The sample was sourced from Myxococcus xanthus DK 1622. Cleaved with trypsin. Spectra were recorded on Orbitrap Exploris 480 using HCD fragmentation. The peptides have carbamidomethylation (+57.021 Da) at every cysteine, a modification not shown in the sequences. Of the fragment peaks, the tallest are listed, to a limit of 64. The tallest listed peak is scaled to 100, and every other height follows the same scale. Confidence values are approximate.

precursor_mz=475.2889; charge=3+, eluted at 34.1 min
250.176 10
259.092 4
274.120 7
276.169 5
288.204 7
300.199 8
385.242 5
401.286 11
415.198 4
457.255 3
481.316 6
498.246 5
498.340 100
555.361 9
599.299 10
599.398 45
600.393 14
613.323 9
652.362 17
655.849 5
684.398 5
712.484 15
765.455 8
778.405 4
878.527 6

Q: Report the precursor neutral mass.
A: From (m/z − 1.00728) × 3 we get 1422.845 Da.

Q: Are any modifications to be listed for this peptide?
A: None to report.

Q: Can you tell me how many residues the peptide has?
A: 13 residues.

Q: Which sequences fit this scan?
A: VALEEGLITPILR, 99%

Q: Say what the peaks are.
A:
- 259.092: int(EE)
- 288.204: y2
- 300.199: y5++
- 385.242: int(GLIT)
- 401.286: y3
- 481.316: y4-NH3
- 498.340: y4
- 599.299: b6
- 599.398: y5
- 712.484: y6